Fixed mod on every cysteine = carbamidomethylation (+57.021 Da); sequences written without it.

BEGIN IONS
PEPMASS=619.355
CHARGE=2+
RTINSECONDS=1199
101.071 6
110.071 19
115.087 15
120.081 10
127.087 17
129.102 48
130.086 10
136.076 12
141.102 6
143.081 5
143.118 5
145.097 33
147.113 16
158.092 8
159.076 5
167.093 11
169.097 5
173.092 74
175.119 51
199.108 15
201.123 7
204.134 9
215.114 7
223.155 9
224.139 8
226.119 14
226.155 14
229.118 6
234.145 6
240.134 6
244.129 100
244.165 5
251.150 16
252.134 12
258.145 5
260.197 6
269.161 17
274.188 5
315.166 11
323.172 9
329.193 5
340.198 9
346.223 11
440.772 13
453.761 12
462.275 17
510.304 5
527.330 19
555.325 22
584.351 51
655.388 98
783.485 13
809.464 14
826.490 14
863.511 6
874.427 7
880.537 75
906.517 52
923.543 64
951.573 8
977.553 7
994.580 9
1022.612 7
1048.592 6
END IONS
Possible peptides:
1) TAAAPK[Carbamyl]AGPGVVR: 99%
Mods: carbamylation on K6
Formula: C53H92N18O16
Calculated mass: 1236.6939 Da
Neutral mass: 1236.695 Da
Interpreted peaks:
175.119 y1
274.188 y2
527.330 y5
584.351 y6
655.388 y7
826.490 y8
923.543 y9
462.275 y9²⁺
994.580 y10
173.092 b2
244.129 b3
315.166 b4
158.092 y1-NH3
510.304 y5-NH3
809.464 y8-NH3
906.517 y9-NH3
453.761 y9-NH3²⁺
977.553 y10-NH3
1048.592 y11-NH3
226.119 b3-H2O
145.097 a2
115.087 internal AA-CO
141.102 internal AP-CO
143.081 internal AA
169.097 internal AP
240.134 internal AAP
269.161 internal PK[Carbamyl]
340.198 internal APK[Carbamyl]

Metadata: The sample was obtained from Homo sapiens. Experimental condition: clinical group: histologically normal; time: adult; material: CD4+ T cells; extract: SDS-PAGE gel protein fractionation; method: gel fractionation, LTQ Orbitrap Velos; fraction: 19. Protein cleavage by trypsin. Fragmented by HCD.